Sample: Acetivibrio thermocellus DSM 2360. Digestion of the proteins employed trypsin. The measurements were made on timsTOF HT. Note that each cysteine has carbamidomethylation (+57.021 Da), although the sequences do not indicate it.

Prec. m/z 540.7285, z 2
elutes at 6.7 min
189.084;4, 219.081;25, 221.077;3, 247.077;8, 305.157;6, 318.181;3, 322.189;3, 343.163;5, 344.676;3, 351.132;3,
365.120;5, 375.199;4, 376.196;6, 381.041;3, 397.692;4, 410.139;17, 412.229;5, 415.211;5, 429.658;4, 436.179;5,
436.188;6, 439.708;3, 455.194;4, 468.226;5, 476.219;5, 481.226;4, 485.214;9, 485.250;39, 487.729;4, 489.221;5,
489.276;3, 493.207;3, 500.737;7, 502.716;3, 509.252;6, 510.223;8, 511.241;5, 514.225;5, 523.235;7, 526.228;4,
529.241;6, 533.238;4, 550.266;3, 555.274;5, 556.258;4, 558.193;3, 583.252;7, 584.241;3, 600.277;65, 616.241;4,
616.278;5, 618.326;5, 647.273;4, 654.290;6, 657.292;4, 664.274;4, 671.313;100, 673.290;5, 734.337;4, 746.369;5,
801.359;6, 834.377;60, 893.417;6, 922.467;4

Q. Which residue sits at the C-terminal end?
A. Arginine, symbol R.

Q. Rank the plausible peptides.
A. DMYAN(+0.98)YFR - 99%

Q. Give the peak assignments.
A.
* 322.189 = y2
* 485.250 = y3
* 600.277 = y4
* 671.313 = y5
* 834.377 = y6
* 247.077 = b2
* 410.139 = b3
* 305.157 = y2-NH3
* 468.226 = y3-NH3
* 583.252 = y4-NH3
* 654.290 = y5-NH3
* 219.081 = a2

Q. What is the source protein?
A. Beta-xylanase (Cthe_0912, A3DDW7), residues 197 to 204.

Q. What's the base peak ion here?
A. m/z: 671.313 | Ion: y5 | Description: the last 5 residues (ANYFR), charge 1+

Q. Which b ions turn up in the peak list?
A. b2 and b3.

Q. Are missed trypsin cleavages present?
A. The peptide contains none.